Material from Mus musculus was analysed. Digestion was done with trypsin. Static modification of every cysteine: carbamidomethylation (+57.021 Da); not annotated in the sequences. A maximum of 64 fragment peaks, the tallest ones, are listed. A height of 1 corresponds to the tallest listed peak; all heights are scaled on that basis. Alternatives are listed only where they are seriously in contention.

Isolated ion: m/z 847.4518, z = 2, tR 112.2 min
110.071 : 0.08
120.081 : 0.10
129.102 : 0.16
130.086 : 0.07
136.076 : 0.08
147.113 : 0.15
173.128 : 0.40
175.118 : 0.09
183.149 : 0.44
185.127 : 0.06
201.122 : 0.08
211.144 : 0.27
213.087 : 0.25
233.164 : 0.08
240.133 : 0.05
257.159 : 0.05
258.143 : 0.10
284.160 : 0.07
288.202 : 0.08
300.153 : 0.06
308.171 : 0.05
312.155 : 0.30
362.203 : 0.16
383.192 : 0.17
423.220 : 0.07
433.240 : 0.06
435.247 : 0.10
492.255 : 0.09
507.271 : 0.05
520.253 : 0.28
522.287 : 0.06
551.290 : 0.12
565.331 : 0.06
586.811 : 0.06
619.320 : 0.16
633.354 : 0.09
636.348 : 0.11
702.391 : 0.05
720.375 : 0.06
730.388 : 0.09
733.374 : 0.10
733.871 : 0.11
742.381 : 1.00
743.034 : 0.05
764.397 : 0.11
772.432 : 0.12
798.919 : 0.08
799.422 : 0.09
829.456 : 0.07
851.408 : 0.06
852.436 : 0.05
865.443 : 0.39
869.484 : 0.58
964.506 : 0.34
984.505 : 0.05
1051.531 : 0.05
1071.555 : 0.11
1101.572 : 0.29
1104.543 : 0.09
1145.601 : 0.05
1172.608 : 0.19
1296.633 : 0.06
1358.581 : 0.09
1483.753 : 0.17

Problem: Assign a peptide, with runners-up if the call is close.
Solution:
1. PLPDVAHVTMLSASQK [99%]

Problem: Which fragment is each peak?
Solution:
110.071	imm. H
129.102	y1-H2O
130.086	y1-NH3
147.113	y1
173.128	int. VT-CO
183.149	a2
201.122	int. VT
211.144	b2
213.087	int. PD
257.159	y2-H2O
258.143	y2-NH3
308.171	int. VAH
312.155	int. PDV
362.203	y3
383.192	int. PDVA
423.220	b4
433.240	y4
520.253	int. PDVAH
522.287	b5
551.290	y10++
586.811	y11++
619.320	int. PDVAHV
633.354	y6
636.348	y12++
702.391	a7
730.388	b7
733.374	y14-H2O++
733.871	y14-NH3++
742.381	y14++
764.397	y7
798.919	y15++
799.422	y15++ 13C
829.456	b8
865.443	y8
964.506	y9
1101.572	y10
1172.608	y11
1483.753	y14

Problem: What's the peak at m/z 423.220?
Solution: The signal at m/z 423.220 corresponds to b4, namely the first 4 residues (PLPD), charge 1+.

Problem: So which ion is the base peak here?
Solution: m/z: 742.381 | Ion: y14++ | Description: the last 14 residues (PDVAHVTMLSASQK), charge 2+